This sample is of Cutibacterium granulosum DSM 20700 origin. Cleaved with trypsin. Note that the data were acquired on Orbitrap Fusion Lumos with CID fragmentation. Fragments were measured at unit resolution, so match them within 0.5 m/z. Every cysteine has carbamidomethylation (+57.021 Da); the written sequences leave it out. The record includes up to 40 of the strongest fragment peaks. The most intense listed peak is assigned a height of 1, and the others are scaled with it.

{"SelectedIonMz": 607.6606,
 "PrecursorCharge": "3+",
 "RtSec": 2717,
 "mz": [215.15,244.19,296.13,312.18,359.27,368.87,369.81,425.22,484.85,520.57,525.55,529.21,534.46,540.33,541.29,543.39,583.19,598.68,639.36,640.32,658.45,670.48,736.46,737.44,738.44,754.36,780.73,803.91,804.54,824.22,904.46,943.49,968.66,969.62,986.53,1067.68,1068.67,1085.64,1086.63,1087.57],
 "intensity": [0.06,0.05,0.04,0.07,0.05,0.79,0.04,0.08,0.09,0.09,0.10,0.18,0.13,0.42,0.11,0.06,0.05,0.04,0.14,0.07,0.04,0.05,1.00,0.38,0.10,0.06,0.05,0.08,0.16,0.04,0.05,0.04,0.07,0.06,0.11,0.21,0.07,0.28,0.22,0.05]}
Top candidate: LTVDGHIYSVPVDIHR, confident
Molecular formula: C82H129N23O24
Precursor error: +1.0 ppm
From protein: Probable sugar-binding periplasmic protein (H641_05700, U1EXT0)
Taxon: Cutibacterium granulosum
Observed mass: 1819.960 Da
Residues the ladder does not order: L1-T2, D4-S9, V10-P11
Ions assigned: y2 (312.18) | y3 (425.22) | y4 (540.33) | y5 (639.36) | y13(2+) (754.36) | y14(2+) (803.91) | b2 (215.15) | b9 (986.53) | b15(2+) (824.22) | b3-18 (296.13) | b9-18(2+) (484.85) | b7(2+) or y6(2+) (368.87) | b10-18(2+) or y9-18(2+) (534.46) | y6 or b7 (736.46) | b10-18 or y9-18 (1067.68) | y9 or b10 (1085.64) | y4 isotope (541.29) | y5 isotope (640.32)